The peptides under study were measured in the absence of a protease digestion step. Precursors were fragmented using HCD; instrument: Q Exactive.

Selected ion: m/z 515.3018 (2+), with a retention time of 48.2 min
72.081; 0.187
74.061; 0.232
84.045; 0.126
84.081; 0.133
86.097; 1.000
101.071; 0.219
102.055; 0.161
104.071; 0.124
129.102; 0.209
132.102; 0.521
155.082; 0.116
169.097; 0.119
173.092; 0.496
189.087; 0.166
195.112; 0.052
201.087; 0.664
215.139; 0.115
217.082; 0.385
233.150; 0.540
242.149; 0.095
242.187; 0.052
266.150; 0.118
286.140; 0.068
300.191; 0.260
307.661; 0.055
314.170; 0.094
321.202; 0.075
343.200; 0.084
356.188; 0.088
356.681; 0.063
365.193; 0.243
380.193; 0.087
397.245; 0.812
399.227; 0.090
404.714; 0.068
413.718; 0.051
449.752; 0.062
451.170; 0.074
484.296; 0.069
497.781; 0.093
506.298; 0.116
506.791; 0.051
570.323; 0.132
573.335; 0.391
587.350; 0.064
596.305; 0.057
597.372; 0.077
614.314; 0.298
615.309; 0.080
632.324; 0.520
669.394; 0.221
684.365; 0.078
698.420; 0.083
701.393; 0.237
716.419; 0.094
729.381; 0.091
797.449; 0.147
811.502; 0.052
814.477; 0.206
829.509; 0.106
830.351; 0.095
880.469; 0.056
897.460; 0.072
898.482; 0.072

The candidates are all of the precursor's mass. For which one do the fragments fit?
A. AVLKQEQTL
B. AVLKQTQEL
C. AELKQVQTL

Choose C, AELKQVQTL. b and y ions that find a matching peak: 7 for A, 4 for B and 12 for C.

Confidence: firm, 99%
Labelled peaks: imm V 72.081, imm T 74.061, imm E-H2O 84.045, imm K-NH3 84.081, imm L/I 86.097, imm Q 101.071, imm E 102.055, y1 132.102, a2 173.092, b2 201.087, y2-H2O 215.139, y2 233.150, LK internal 242.187, b3 314.170, y3-H2O 343.200, b7^2 399.227, b8^2 449.752, precursor-H2O^2 506.298, precursor-NH3^2 506.791, b5 570.323, b6 669.394, y6-H2O 698.420, y6 716.419, b7 797.449, y7-H2O 811.502, y7 829.509, b8 898.482